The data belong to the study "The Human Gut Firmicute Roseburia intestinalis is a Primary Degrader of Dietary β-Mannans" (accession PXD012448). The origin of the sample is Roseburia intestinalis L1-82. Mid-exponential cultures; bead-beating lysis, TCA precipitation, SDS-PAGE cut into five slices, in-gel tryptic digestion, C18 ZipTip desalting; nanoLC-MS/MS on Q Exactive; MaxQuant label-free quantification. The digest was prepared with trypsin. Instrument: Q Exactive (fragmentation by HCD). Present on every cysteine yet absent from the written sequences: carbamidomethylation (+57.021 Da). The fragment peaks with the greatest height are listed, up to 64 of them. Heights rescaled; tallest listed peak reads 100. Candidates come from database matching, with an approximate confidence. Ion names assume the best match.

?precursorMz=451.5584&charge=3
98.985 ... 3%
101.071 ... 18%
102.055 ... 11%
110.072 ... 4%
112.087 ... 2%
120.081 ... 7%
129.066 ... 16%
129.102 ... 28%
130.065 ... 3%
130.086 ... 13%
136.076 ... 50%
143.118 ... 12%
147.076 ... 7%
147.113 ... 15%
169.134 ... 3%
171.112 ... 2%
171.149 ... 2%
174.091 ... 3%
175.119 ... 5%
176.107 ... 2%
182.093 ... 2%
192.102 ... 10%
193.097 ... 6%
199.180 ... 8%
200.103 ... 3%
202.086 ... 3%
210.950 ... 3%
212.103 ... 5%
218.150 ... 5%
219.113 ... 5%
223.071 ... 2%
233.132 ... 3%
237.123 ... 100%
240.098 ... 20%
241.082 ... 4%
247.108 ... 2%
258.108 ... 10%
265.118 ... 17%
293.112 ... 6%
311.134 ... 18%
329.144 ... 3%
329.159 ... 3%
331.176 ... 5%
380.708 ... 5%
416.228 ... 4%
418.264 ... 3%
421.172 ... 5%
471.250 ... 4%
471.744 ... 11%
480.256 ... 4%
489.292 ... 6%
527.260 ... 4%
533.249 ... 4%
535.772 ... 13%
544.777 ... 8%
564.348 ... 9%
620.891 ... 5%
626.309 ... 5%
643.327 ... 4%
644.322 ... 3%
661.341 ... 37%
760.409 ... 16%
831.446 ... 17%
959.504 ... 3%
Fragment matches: {"y1 +K": 147.113, "y3 +RW": 489.292, "y5 +GD": 661.341, "y5++": 331.176, "y6 +V": 760.409, "y6++": 380.708, "y7 +A": 831.446, "y7++": 416.228, "y8 +Q": 959.504, "y8++": 480.256, "y9++ +E": 544.777, "y10++ +Y": 626.309, "b2 +TY": 265.118, "y1-H2O": 129.102, "y1-NH3": 130.086, "y5-H2O": 643.327, "y8-H2O++": 471.250, "y8-NH3++": 471.744, "y9-H2O++": 535.772, "b2-H2O": 247.108, "a2": 237.123, "internal AV-CO": 143.118, "internal AV": 171.112, "internal QA": 200.103, "internal EQ-H2O": 240.098, "internal EQ": 258.108, "internal YE": 293.112, "internal EQA-H2O": 311.134, "internal EQA": 329.144, "internal GDR": 329.159, "internal YEQ": 421.172, "immonium Q": 101.071, "immonium E": 102.055, "immonium R-NH3": 112.087, "immonium Y": 136.076}
Candidate peptides:
1) TYEQAVGDRWK - almost certain, 99%
Mass error: +1.0 ppm; Bond coverage: 8 of 10; Protein match: Aspartate-semialdehyde dehydrogenase (asd, C7GFF4); Taxon: Roseburia intestinalis; Stretches of unproven order: G7-D8, R9-W10